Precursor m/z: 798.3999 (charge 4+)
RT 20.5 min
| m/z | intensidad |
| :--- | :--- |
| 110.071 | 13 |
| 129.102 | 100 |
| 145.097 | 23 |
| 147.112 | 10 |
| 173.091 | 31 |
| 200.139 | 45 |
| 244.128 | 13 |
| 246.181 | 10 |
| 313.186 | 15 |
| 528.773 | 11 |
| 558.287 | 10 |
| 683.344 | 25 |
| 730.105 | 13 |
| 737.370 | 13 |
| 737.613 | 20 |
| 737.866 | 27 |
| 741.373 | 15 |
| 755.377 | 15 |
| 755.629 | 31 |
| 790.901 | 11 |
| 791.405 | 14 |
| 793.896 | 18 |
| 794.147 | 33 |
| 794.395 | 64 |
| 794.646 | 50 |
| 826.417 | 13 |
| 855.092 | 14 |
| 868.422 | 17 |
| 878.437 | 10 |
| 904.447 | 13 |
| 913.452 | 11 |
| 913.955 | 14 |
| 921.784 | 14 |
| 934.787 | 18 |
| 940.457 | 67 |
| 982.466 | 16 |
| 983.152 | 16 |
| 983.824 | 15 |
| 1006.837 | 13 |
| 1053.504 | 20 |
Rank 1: TAAKGEAAAERPGEAAVASSPSKANGQENGHVK (prob. 0.90)
Explained intensity: 85%; Backbone bonds with an ion: 15 of 32; Protein match: Myristoylated alanine-rich C-kinase substrate (MARCKS, P29966); Residues: 8-40; Precursor neutral mass: 3189.570 Da
Ion assignments: 129.102: y1-H2O, 940.457: y29 3+, 794.395: precursor-NH3 4+ M+1, 794.646: precursor-NH3 4+ M+2, 200.139: int(AK), 794.147: precursor-NH3 4+, 755.629: y31 4+ M+1, 173.091: b2, 683.344: y6, 145.097: a2, 1053.504: y10, 793.896: precursor-H2O 4+, 868.422: y8, 982.466: y9, 983.152: y30 3+, 755.377: y31 4+, 313.186: int(PSK), 741.373: b16 2+, 913.955: b20 2+ M+1, 791.405: b17 2+ M+1, 1006.837: y31 3+, 904.447: b20-H2O 2+, 244.128: b3, 110.071: imm H, 826.417: b18 2+, 790.901: b17 2+, 913.452: b20 2+, 528.773: b11 2+, 147.112: y1, 246.181: y2, 558.287: b6, 878.437: y27 3+

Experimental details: The analysed material came from Homo sapiens. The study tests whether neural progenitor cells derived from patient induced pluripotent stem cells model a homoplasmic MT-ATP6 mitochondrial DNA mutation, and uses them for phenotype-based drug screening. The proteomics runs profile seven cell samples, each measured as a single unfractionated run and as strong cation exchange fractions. Sample details: method: strong cation exchange fractionation; extract: strong cation exchange peptide fraction; fraction: SCX fraction X. The protein sample was treated with trypsin for digestion. Tandem mass spectra were obtained by HCD.